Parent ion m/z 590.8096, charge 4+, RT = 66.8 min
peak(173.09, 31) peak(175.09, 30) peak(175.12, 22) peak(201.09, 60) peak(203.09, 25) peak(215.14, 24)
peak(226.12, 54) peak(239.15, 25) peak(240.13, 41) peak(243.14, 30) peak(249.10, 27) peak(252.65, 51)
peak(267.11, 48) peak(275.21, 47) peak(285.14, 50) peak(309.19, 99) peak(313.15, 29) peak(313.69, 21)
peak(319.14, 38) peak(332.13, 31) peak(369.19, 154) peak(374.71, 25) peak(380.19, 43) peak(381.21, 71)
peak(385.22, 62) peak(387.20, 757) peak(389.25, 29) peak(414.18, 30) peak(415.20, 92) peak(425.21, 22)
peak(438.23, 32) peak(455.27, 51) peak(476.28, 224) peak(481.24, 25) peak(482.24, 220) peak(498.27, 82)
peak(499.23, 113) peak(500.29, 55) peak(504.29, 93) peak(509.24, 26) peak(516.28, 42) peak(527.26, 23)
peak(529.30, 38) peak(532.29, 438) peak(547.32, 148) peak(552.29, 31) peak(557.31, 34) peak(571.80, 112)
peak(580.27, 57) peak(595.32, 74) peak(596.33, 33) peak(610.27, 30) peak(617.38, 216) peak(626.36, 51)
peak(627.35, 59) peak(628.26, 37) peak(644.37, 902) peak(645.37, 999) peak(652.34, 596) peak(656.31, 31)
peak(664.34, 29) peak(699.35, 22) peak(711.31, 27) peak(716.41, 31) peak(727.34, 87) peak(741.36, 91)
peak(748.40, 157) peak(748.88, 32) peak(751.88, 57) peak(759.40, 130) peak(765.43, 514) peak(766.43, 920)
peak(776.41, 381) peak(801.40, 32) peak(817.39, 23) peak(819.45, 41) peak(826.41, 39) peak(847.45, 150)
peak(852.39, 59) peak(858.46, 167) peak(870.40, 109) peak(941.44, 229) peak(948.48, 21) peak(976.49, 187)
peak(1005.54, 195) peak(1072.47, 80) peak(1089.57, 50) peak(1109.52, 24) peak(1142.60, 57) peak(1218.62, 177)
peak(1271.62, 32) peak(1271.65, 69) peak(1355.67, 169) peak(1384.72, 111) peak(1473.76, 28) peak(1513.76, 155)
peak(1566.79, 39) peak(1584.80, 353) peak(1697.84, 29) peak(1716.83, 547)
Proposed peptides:
* VREFLMAEIEHFVDPASNKK (confidence 0.99)
Calculated mass: 2359.1995 Da
Error: +4.2 ppm
Intensity explained: 57%
Backbone bonds with an ion: 16 of 19
From protein: glycine--tRNA ligase (SMACR_08842, A0A8S8ZGD1)
Residues whose order the peaks leave open: V1-E3
Peaks accounted for: 645.37 -> b5 | 644.37 -> y6 | 1716.83 -> b14 | 532.29 -> b4 | 776.41 -> b6 | 1584.80 -> y14 | 476.28 -> y4 | 617.38 -> a5 | 1005.54 -> y9 | 976.49 -> b8 | 1218.62 -> b10 | 1355.67 -> b11 | 858.46 -> y8 | 1513.76 -> y13 | 847.45 -> b7 | 547.32 -> y5 | 759.40 -> y7 | 499.23 -> int(HFVD) | 571.80 -> y10++ | 1384.72 -> y12 | 504.29 -> a4 | 498.27 -> int(PASNK) | 1271.65 -> y11 | 385.22 -> b3 | 201.09 -> int(AE) | 627.35 -> y6-NH3 | 751.88 -> b12++ | 1142.60 -> y10 | 626.36 -> y6-H2O | 285.14 -> int(HF) | 1089.57 -> b9 | 267.11 -> int(EH) | 275.21 -> y2 | 380.19 -> b6-NH3++ | 819.45 -> a7 | 1566.79 -> y14-H2O | 801.40 -> b13++ | 748.88 -> y13-NH3++ | 173.09 -> int(AE-CO) | 332.13 -> int(MAE) | 414.18 -> int(EHF) | 175.09 -> int(MA-CO) | 389.25 -> y3 | 1697.84 -> y15-H2O | 249.10 -> int(EH-H2O) | 509.24 -> int(EIEH) | 239.15 -> b2-NH3 | 203.09 -> int(MA) | 527.26 -> int(IEHF) | 313.69 -> y6-H2O++

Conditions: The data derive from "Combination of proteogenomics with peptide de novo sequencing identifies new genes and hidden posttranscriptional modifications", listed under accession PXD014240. The origin of the sample is Sordaria macrospora. Sample conditions: strain: R19027 (wild type); genotype: wild type; genome: PRJNA391581; material: mycelium; time: 7 days; medium: BMM liquid medium; method: trypsin digestion, pH 8. The protein sample was treated with trypsin for digestion.